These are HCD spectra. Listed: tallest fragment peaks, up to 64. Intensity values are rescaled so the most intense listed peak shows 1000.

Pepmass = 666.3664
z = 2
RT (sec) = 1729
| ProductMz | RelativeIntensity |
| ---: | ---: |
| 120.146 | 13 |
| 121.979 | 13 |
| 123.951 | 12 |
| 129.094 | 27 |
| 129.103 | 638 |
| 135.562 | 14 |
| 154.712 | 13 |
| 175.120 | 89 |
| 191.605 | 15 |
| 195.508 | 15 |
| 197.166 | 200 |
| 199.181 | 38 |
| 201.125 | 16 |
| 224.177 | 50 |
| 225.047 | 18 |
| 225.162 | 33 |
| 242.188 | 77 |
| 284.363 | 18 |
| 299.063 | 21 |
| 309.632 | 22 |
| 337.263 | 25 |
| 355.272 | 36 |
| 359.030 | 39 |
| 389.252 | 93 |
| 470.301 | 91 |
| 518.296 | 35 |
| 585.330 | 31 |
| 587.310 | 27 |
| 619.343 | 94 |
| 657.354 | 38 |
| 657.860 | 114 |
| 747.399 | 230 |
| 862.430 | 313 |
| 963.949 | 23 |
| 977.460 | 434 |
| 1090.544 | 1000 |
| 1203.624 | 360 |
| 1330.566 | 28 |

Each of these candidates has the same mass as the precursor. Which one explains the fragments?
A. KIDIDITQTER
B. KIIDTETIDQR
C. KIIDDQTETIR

Option: C; peptide: KIIDDQTETIR. The counts of b and y ions that match are 8 for A, 8 for B and 13 for C.

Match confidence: very strong
Labelled peaks: {"y9": 1090.54, "y8": 977.46, "y10": 1203.62, "y7": 862.43, "y6": 747.40, "y5": 619.34, "y3": 389.25, "b4": 470.30, "y1": 175.12, "b2": 242.19, "b2-18": 224.18, "parent-18^2": 657.35, "b3": 355.27, "y4": 518.30, "b2-17": 225.16, "b5": 585.33, "b3-18": 337.26}